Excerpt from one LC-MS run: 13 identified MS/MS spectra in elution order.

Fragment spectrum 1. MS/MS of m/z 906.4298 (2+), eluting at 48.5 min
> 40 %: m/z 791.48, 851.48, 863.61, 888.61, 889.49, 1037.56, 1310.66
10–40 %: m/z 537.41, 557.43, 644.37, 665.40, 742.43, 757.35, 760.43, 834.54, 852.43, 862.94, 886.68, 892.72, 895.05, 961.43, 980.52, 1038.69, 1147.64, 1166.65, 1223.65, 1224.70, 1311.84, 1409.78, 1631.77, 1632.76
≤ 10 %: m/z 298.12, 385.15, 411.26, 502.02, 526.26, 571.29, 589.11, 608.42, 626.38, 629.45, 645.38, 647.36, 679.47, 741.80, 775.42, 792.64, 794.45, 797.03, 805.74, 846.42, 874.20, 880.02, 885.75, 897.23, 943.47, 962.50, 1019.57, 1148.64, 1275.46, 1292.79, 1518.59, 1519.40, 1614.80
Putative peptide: AMSLVSGEGEGEQNEIR[+6.0201] (0.99)
Monoisotopic mass: 1810.8463 Da
From protein: Inositol 1,4,5-trisphosphate-gated calcium channel ITPR3 (Itpr3, P70227)
Protein's organism: Mus musculus
Explained peaks: b4-H2O (385.15), y4 (537.41), b6-H2O (571.29), y5 (665.40), b8-H2O (757.35), b8 (775.42), y6 (794.45), y15++ (805.74), y7-NH3 (834.54), y7 (851.48), y7 iso1 (852.43), b10-H2O (943.47), b10 (961.43), y8 (980.52), y9-H2O (1019.57), y9 (1037.56), y9 iso1 (1038.69), b12 (1147.64), y10 (1166.65), y11 (1223.65), y11 iso1 (1224.70), y12-H2O (1292.79), y12 (1310.66), y12 iso1 (1311.84), y13 (1409.78), b15 (1518.59), b15 iso1 (1519.40), b16-NH3 (1614.80), b16 (1631.77)

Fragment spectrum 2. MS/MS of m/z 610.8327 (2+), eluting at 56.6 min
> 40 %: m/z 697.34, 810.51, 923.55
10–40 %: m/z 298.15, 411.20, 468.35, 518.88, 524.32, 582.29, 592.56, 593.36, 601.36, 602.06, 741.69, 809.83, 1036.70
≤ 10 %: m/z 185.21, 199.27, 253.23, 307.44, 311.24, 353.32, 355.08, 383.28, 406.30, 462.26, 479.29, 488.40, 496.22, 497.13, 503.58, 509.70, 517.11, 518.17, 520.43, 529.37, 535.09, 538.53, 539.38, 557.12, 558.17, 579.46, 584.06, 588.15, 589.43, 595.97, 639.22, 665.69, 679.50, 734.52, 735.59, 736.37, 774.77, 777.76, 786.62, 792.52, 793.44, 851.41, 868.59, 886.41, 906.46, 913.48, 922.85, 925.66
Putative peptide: AILILDNDGDR[+6.0201] (0.99)
Monoisotopic mass: 1219.6504 Da
From protein: Coatomer subunit zeta-1 (Copz1, P61924)
Protein's organism: Mus musculus
Explained peaks: b2 (185.21), b3 (298.15), y3 (353.32), a4 (383.28), b4 (411.20), y4 (468.35), y9++ (518.88), b5 (524.32), y5 (582.29), prec-H2O++ (602.06), y6 (697.34), b7-H2O (735.59), y7-H2O (792.52), y7 (810.51), b8-NH3 (851.41), b8 (868.59), y8-NH3 (906.46), y8 (923.55), b9 (925.66), y9 (1036.70)

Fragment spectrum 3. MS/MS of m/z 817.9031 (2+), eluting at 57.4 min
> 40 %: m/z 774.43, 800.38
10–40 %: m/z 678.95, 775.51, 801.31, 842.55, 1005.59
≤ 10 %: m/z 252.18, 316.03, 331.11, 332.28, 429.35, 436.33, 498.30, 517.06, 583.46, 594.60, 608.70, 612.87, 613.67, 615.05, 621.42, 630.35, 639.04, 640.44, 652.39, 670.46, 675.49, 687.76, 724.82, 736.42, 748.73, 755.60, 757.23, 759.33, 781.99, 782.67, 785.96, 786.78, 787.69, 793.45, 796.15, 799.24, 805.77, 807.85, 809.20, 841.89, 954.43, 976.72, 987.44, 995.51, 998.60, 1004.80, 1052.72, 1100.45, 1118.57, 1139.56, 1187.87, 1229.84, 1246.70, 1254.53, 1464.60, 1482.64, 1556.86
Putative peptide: LFQQIYSDGSDEVK[+6.0201] (0.99)
Monoisotopic mass: 1633.7931 Da
From protein: Protein SGT1 homolog (Sugt1, Q9CX34)
Protein's organism: Mus musculus
Explained peaks: y2 (252.18), b5 (630.35), y12-H2O++ (678.95), y12++ (687.76), b6 (793.45), y8 (842.55), y9-H2O (987.44), b8 (995.51), y9 (1005.59), y10 (1118.57), b10 (1139.56)

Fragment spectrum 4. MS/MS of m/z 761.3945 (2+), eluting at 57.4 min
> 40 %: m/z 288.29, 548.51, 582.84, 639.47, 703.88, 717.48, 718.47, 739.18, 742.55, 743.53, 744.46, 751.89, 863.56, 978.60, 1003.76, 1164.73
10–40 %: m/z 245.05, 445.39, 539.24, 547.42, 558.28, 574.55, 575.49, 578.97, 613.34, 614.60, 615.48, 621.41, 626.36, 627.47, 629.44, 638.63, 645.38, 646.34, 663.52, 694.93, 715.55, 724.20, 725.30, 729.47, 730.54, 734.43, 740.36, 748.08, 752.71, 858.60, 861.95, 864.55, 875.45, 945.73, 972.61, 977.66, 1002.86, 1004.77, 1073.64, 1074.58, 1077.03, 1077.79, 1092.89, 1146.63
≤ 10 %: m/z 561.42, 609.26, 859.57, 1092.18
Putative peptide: DEISVDSLDFNK[+6.0201]K[+6.0201] (0.99)
Monoisotopic mass: 1520.7761 Da
Explained peaks: b2 (245.05), b4 (445.39), y4 (548.51), y10++ (582.84), y11++ (639.47), y5-H2O (645.38), y5-H2O iso1 (646.34), y5 (663.52), y12++ (703.88), y7 (863.56), y7 iso1 (864.55), y8 (978.60), y9 (1077.79), y10 (1164.73)

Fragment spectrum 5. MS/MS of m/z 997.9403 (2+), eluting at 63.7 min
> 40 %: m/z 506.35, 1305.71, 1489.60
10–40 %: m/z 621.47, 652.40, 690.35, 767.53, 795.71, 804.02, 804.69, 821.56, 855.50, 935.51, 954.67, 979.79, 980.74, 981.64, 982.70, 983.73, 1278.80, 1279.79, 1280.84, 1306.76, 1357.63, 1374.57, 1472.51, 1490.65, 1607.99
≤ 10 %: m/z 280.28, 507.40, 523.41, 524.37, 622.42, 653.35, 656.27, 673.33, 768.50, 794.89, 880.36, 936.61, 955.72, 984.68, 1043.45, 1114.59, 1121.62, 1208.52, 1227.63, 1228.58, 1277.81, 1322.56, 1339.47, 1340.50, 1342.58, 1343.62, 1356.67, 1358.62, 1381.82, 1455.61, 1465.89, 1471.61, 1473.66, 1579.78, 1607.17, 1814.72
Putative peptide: WNDNC[+57.0215]PSWNTVDPEVR[+6.0201] (0.99)
Monoisotopic mass: 1993.8684 Da
Explained peaks: y2 (280.28), y4 (506.35), y4 iso1 (507.40), y5 (621.47), y5 iso1 (622.42), b5-NH3 (673.33), b5 (690.35), y7 (821.56), y8 (935.51), y8 iso1 (936.61), b8-NH3 (1043.45), y9 (1121.62), y10 (1208.52), y11 (1305.71), y11 iso1 (1306.76), b11-H2O (1356.67), b11-NH3 (1357.63), b11-NH3 iso1 (1358.62), b11 (1374.57), y12 (1465.89), b12-H2O (1471.61), b12-NH3 (1472.51), b12-NH3 iso1 (1473.66), b12 (1489.60), b12 iso1 (1490.65), y13 (1579.78), b15 (1814.72)

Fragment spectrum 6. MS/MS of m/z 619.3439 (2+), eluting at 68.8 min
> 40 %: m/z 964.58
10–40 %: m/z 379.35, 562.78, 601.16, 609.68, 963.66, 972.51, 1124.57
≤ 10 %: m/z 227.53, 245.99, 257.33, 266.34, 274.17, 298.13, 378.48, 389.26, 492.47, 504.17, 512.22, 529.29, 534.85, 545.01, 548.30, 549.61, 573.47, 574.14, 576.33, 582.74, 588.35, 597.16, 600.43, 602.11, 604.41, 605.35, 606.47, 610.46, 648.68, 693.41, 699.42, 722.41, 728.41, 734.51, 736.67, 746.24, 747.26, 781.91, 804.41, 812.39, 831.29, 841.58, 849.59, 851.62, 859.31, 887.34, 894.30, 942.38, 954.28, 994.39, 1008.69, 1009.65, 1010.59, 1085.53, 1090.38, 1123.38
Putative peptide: IC[+57.0215]DDELILIK[+6.0201] (0.99)
Monoisotopic mass: 1236.6731 Da
Explained peaks: y2 (266.34), b2 (274.17), y3 (379.35), b3 (389.26), y4 (492.47), b4 (504.17), y9++ (562.78), b6-H2O (728.41), y6 (734.51), b6 (746.24), b6 iso1 (747.26), y7 (849.59), b7 (859.31), y8 (964.58), b8 (972.51), b9 (1085.53), y9 (1124.57)

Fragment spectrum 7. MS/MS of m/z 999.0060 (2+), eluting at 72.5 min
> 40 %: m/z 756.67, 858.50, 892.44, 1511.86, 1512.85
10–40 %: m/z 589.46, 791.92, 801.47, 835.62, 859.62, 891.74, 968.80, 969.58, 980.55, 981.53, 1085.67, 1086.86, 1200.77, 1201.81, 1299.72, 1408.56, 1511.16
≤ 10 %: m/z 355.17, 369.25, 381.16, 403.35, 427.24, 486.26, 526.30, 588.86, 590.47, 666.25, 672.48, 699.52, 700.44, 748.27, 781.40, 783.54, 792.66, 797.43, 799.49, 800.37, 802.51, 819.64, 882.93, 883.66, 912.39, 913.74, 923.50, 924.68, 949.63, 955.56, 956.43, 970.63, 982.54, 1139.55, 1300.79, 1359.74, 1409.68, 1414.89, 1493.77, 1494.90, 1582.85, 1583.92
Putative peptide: VDISAPDVDVQGPDWHLK[+6.0201] (0.99)
Monoisotopic mass: 1995.9997 Da
From protein: AHNAK nucleoprotein (Ahnak, E9Q616)
Protein's organism: Mus musculus
Explained peaks: y3 (403.35), b5 (486.26), y4 (589.46), y4 iso1 (590.47), y13++ (756.67), y14++ (791.92), b8 (797.43), y6 (801.47), y6 iso1 (802.51), y15++ (835.62), y7 (858.50), y7 iso1 (859.62), y16++ (892.44), b9 (912.39), y17++ (949.63), y8-NH3 (969.58), y8-NH3 iso1 (970.63), y9 (1085.67), y9 iso1 (1086.86), b11 (1139.55), y10 (1200.77), y10 iso1 (1201.81), y11 (1299.72), y11 iso1 (1300.79), b14 (1408.56), b14 iso1 (1409.68), y12 (1414.89), y13-H2O (1493.77), y13-NH3 (1494.90), y13 (1511.86), y13 iso1 (1512.85), y14 (1582.85), y14 iso1 (1583.92)

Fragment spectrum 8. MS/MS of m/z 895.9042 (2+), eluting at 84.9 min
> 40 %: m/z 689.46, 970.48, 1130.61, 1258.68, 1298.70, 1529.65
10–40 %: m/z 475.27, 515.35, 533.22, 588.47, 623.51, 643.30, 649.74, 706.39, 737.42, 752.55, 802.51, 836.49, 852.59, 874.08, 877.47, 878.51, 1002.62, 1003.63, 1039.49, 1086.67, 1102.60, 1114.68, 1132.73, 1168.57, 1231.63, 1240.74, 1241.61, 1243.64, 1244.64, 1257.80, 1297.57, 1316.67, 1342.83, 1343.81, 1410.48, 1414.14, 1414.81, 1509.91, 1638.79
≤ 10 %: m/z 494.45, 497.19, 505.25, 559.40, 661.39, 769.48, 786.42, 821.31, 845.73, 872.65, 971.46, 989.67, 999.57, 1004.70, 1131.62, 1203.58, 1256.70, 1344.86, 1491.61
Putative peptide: TC[+57.0215]DGVQC[+57.0215]AFEELVEK[+6.0201] (0.99)
Monoisotopic mass: 1789.7958 Da
From protein: Ras-related protein Rab-18 (Rab18, P35293)
Protein's organism: Mus musculus
Explained peaks: y4 (494.45), a5 (505.25), b5-H2O (515.35), b5 (533.22), y5 (623.51), b6-H2O (643.30), b6 (661.39), y6 (752.55), b7 (821.31), y14++ (845.73), y8 (970.48), y8 iso1 (971.46), b9 (1039.49), y9 (1130.61), y9 iso1 (1131.62), b10 (1168.57), y10-H2O (1240.74), y10-NH3 (1241.61), y10 (1258.68), b11 (1297.57), b12 (1410.48), y12 (1414.81), b13-H2O (1491.61), y13 (1529.65), b14 (1638.79)

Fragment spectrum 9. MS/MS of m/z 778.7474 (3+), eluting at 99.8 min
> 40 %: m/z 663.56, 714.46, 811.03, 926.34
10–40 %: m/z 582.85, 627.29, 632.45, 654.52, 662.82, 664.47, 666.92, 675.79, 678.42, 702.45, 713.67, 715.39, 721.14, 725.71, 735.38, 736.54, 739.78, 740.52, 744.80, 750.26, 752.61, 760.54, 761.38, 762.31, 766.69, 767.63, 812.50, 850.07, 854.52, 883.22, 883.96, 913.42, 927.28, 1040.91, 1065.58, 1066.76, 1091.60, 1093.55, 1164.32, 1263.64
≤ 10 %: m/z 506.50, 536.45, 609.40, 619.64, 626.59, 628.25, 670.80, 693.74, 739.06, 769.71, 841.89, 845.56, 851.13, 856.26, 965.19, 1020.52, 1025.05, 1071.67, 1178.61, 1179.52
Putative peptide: GPLLDDGALLQAVSAGAASPEFTK[+6.0201] (0.90)
Monoisotopic mass: 2333.2210 Da
From protein: Protein FAM98A (Fam98a, Q3TJZ6)
Protein's organism: Mus musculus
Explained peaks: b12++ (582.85), y5 (627.29), y5 iso1 (628.25), b13++ (632.45), b14++ (675.79), b15-H2O++ (702.45), y6 (714.46), y6 iso1 (715.39), b16++ (739.78), b17-H2O++ (766.69), b18++ (811.03), b19-H2O++ (845.56), b19++ (854.52), y8 (856.26), y9 (913.42), b22++ (1040.91), a11 (1065.58), b23++ (1091.60), b11 (1093.55), b13 (1263.64)

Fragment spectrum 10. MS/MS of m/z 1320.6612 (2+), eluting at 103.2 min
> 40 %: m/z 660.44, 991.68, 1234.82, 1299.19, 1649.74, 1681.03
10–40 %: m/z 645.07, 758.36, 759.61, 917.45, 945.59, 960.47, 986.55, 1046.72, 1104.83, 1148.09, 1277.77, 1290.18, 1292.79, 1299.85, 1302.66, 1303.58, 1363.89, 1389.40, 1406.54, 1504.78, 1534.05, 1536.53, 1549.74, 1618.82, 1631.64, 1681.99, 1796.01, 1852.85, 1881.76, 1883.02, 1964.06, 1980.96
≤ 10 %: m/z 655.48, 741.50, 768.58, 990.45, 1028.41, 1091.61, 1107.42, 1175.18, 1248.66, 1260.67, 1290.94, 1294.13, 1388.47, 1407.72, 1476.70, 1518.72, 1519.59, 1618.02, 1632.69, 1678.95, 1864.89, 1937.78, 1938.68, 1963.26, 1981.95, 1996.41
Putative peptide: QLFALSC[+57.0215]AAEEQGMLPEDLSGVIR[+6.0201] (0.90)
Monoisotopic mass: 2639.3031 Da
From protein: Guanine nucleotide-binding protein G(i) subunit alpha-2 (Gnai2, P08752)
Protein's organism: Mus musculus
Explained peaks: b6 (660.44), b9-NH3 (945.59), y9 (991.68), b10 (1091.61), y10 (1104.83), y12 (1292.79), b14-H2O (1518.72), b14-NH3 (1519.59), b14 (1536.53), y14 (1549.74), b15 (1649.74), y15 (1678.95), y18-NH3 (1964.06), y18 (1980.96), y18 iso1 (1981.95)

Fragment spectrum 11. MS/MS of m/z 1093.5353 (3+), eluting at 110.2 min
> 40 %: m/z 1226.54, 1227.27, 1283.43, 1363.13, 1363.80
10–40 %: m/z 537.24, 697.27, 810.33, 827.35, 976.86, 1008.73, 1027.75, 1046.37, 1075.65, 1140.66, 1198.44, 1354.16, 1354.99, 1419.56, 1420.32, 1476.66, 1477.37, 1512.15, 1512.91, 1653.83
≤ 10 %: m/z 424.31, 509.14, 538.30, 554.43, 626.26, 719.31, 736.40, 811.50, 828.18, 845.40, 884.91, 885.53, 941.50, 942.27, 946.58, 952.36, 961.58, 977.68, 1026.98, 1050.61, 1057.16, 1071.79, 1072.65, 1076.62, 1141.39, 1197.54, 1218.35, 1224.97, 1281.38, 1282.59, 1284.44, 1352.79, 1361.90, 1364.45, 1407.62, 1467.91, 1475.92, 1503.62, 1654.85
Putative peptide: AAIANLC[+57.0215]IGDLITAIDGEDTSSMTHLEAQNK[+6.0201] (0.99)
Monoisotopic mass: 3277.5902 Da
From protein: PDZ and LIM domain protein 1 (Pdlim1, O70400)
Protein's organism: Mus musculus
Explained peaks: b5-NH3 (424.31), b6-NH3 (537.24), b6-NH3 iso1 (538.30), b6 (554.43), y11++ (626.26), b7-NH3 (697.27), b8-NH3 (810.33), b8-NH3 iso1 (811.50), b8 or y15++ (827.35), y7 (845.40), y16++ (884.91), y17++ (941.50), y8 (946.58), y18++ (976.86), y28+++ (1008.73), y19++ (1027.75), y29+++ (1046.37), y21++ (1140.66), y22++ (1198.44), y23++ (1226.54), y24++ (1283.43), y12 (1352.79), y25-H2O++ (1354.16), y25++ (1363.13), y26++ (1419.56), y27++ (1476.66), y28++ (1512.15), y15 (1653.83), y15 iso1 (1654.85)

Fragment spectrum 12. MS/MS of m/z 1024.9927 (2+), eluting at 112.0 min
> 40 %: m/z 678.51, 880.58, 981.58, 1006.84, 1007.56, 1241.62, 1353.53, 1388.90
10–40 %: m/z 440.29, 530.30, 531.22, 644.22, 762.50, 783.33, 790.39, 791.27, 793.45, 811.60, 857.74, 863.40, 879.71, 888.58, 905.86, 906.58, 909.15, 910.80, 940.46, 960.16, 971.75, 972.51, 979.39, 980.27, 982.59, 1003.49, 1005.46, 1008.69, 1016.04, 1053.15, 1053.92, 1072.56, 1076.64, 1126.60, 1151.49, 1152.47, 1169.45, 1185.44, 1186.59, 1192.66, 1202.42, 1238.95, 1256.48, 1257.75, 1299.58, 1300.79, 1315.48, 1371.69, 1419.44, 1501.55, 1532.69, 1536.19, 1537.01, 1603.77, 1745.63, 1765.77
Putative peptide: QC[+57.0215]C[+57.0215]VLFDFVSDPLSDLK[+6.0201] (0.99)
Monoisotopic mass: 2047.9690 Da
Explained peaks: b4-H2O (530.30), b4-NH3 (531.22), b5-NH3 (644.22), y6 (678.51), b6-H2O (790.39), b6-NH3 (791.27), y7 (793.45), y8-NH3 (863.40), y8 (880.58), y9 (979.39), prec-H2O++ (1016.04), y10 (1126.60), b9-H2O (1151.49), b9-NH3 (1152.47), b9 (1169.45), y11 (1241.62), b10 (1256.48), b11-H2O (1353.53), b11 or y12-NH3 (1371.69), y12 (1388.90), y13 (1501.55), b15-H2O (1765.77)

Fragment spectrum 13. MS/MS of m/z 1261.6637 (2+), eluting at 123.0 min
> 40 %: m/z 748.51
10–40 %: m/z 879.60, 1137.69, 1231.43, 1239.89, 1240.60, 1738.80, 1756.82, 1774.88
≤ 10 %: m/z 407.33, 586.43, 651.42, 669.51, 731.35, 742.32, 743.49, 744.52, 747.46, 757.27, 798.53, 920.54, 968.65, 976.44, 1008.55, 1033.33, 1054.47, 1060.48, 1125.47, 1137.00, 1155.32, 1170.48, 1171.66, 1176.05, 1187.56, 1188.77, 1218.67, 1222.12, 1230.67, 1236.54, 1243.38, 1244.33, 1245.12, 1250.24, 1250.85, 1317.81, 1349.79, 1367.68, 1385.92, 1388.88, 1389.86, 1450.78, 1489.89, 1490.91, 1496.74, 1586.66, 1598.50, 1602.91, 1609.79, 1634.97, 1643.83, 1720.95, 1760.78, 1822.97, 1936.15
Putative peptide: LSTVASTDILATVLEEMPPFPER[+6.0201] (0.90)
Monoisotopic mass: 2521.3081 Da
From protein: AP-2 complex subunit alpha-2 (Ap2a2, P17427)
Protein's organism: Mus musculus
Explained peaks: y3 (407.33), y5 (651.42), a8 (747.46), y6 (748.51), y7 (879.60), y8 (1008.55), y9 (1137.69), y10 (1250.85), y11 (1349.79), b14 (1385.92), y12 (1450.78), y14 (1634.97), b16 (1643.83), b17-H2O (1756.82), b17 (1774.88)

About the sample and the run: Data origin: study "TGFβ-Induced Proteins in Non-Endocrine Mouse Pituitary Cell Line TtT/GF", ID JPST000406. Species of origin: Mus musculus. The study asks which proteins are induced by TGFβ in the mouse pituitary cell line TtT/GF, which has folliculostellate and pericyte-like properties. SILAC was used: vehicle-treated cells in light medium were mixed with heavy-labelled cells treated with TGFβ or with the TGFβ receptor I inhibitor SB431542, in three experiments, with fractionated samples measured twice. Sample details: strain: TtT/GF; material: cultured cells; silac mix: vehicle (light) and TGFβ (heavy); fraction: fraction 2. The enzyme used for digestion was trypsin. MS/MS acquired on LTQ Orbitrap. The fragment scans are low resolution (about ±0.5 m/z).